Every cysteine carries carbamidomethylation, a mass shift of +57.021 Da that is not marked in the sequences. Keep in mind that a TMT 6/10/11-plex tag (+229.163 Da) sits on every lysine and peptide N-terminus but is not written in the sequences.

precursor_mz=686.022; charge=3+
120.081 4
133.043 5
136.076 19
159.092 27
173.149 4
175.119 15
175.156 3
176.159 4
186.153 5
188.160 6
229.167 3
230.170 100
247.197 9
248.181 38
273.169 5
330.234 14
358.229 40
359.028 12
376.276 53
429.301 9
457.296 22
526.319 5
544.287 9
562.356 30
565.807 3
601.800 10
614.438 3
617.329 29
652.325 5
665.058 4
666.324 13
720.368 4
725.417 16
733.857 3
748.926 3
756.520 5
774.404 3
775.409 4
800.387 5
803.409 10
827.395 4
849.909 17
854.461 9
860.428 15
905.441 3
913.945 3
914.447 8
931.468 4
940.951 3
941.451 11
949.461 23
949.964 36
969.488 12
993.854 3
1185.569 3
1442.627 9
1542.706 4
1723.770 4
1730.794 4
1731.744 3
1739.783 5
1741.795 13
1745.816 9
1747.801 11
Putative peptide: QVCWGARDEYWK
Reliability: secure
Lower-ranked matches: none in contention
Modified residues: only the fixed ones; Monoisotopic mass: 2055.0402 Da; Explained intensity: 63%; Bonds covered: 11 of 11; Protein: Cytochrome c oxidase assembly factor 6 homolog (COA6, Q5JTJ3); Protein positions: 56-67; Organism: Homo sapiens; Order not shown by the fragments: none
Ion assignments: 376.276 (y1) | 562.356 (y2) | 725.417 (y3) | 854.461 (y4) | 969.488 (y5) | 720.368 (y9++) | 800.387 (y10++) | 849.909 (y11++) | 358.229 (b1) | 457.296 (b2) | 617.329 (b3) | 803.409 (b4) | 860.428 (b5) | 931.468 (b6) | 544.287 (b7++) | 601.800 (b8++) | 666.324 (b9++) | 273.169 (y2-NH3++) | 914.447 (b6-NH3) | 1185.569 (b8-NH3) | 330.234 (a1) | 429.301 (a2) | 775.409 (a4) | 133.043 (imm C(cam)) | 136.076 (imm Y) | 159.092 (imm W) | 230.170 (whole tag)

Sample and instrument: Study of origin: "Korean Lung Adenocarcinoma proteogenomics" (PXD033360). Origin (species): Homo sapiens. Sample conditions: material: lung tissue; clinical group: never-smoker lung adenocarcinoma without EGFR or ALK alteration; extract: tryptic peptides, high-pH reversed-phase fraction, global proteome; fraction: 3. Protease used: trypsin. The instrument in this experiment was Q Exactive; ions were fragmented by HCD.